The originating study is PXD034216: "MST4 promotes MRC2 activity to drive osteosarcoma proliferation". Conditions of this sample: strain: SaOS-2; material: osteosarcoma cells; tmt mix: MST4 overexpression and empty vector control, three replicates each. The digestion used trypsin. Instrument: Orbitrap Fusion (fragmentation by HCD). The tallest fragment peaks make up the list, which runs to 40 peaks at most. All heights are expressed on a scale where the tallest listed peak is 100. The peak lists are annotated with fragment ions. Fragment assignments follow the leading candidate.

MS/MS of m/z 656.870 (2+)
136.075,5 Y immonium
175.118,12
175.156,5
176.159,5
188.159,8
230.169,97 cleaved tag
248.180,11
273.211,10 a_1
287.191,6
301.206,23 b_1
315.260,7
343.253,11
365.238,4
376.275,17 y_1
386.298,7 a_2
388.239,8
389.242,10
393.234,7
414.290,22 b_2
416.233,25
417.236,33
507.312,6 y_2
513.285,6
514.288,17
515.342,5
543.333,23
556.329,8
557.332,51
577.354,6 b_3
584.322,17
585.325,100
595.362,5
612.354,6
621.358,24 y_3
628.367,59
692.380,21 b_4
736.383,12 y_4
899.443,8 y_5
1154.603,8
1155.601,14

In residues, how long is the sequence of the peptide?
Residue count: 7.

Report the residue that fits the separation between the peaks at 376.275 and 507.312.
The gap comes to 131.037. The residue that fits is methionine (M), residue mass 131.040.

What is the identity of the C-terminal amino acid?
The residue is lysine (K).

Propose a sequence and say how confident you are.
[TMT6plex]-AIYN[Deamidated]NMK[TMT6plex], high

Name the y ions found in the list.
y1, y2, y3, y4 and y5.

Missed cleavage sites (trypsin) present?
No.

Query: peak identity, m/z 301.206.
m/z 301.206, ion b_1, the first residue (A), charge 1+.

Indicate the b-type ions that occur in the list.
b1, b2, b3 and b4.